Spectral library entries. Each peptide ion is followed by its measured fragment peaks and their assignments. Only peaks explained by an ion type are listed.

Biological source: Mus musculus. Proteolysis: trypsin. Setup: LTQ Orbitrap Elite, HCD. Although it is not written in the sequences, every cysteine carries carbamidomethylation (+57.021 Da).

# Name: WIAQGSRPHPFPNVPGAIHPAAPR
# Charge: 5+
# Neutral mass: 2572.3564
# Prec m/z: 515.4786
120.081 [68] [immonium F]
155.082 [56] [int PG]
157.134 [65] [int IA-CO]
159.092 [260] [immonium W]
175.119 [111] [y1]
185.129 [43] [int IA]
197.129 [82] [int VP]
212.103 [333] [int PN]
217.134 [110] [int PF-CO]
226.119 [184] [int PGA]
245.129 [61] [int PF]
255.149 [148] [y2-NH3]
256.153 [233] [y5^2]
300.171 [78] [b2]
311.171 [159] [int PNV]
324.683 [121] [y6^2]
329.523 [257] [y10^3]
339.204 [106] [int PGAI]
343.208 [43] [y3]
414.246 [83] [y4]
432.911 [117] [y13^3]
445.254 [164] [y9^2]
456.225 [53] [int PFPN]
476.260 [258] [int PGAIH]
493.781 [1000] [y10^2]
508.758 [172] [b9-NH3^2]
511.299 [898] [y5]
517.272 [95] [b9^2]
543.314 [55] [y11^2]
630.820 [117] [b11-NH3^2]
639.331 [122] [b11^2]
648.358 [295] [y6]
736.365 [135] [b13-NH3^2]
744.879 [373] [b13^2]
794.409 [47] [b14^2]
832.471 [44] [y8]
889.498 [58] [y9]
986.551 [251] [y10]
1005.538 [56] [a9]
1033.531 [91] [b9]
Match probability: 99%

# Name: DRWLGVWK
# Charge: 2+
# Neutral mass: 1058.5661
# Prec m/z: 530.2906
129.102 [474] [y1-H2O]
130.086 [234] [y1-NH3]
143.118 [28] [int LG-CO]
147.113 [433] [y1]
157.097 [370] [int GV]
159.092 [585] [immonium W]
171.113 [25] [int LG]
255.109 [73] [b2-NH3]
272.136 [56] [b2]
315.182 [49] [y2-H2O]
316.167 [86] [y2-NH3]
333.193 [435] [y2]
457.238 [45] [b7^2]
458.214 [29] [b3]
472.778 [350] [y7^2]
489.284 [87] [y4]
521.286 [61] [parent-H2O^2]
521.781 [88] [parent-NH3^2]
543.305 [31] [a4]
554.272 [23] [b4-NH3]
571.300 [65] [b4]
602.366 [35] [y5]
628.320 [214] [b5]
699.392 [407] [a6]
727.388 [1000] [b6]
788.444 [53] [y6]
885.472 [215] [a7]
913.468 [395] [b7]
Match probability: 99%

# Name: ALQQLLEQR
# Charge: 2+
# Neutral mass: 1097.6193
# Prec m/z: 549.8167
157.134 [759] [a2]
158.092 [28] [y1-NH3]
175.119 [238] [y1]
185.128 [331] [b2]
215.139 [32] [int LE-CO]
242.150 [127] [int LQ]
243.134 [30] [int LE]
257.125 [207] [int QQ]
286.150 [49] [y2-NH3]
303.178 [445] [y2]
313.187 [227] [b3]
329.699 [31] [y5^2]
370.208 [67] [int LQQ]
384.722 [36] [y6-H2O^2]
414.210 [44] [y3-H2O]
415.194 [50] [y3-NH3]
424.219 [55] [b4-NH3]
432.220 [599] [y3]
448.751 [879] [y7-H2O^2]
457.756 [99] [y7^2]
505.790 [25] [y8-NH3^2]
514.300 [31] [y8^2]
528.280 [46] [y4-NH3]
537.305 [56] [b5-NH3]
545.304 [851] [y4]
554.328 [107] [b5]
658.388 [743] [y5]
768.434 [97] [y6-H2O]
769.421 [189] [y6-NH3]
786.445 [1000] [y6]
897.478 [300] [y7-NH3]
914.504 [622] [y7]
Match probability: 99%

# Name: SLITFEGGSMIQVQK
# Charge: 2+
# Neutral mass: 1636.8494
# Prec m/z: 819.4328
120.081 [484] [immonium F]
129.102 [759] [y1-H2O]
147.112 [279] [y1]
173.128 [551] [a2]
201.123 [920] [b2]
258.144 [197] [y2-NH3]
275.172 [172] [y2]
314.208 [241] [b3]
373.186 [131] [int MIQ]
374.242 [280] [y3]
397.244 [230] [b4-H2O]
415.254 [212] [b4]
485.274 [145] [y4-NH3]
502.297 [379] [y4]
615.381 [133] [y5]
710.372 [148] [y13-H2O^2]
719.364 [114] [y13^2]
890.471 [203] [y8]
947.499 [1000] [y9]
1058.515 [219] [y10-H2O]
1076.537 [578] [y10]
1223.603 [551] [y11]
1324.660 [680] [y12]
Match probability: 99%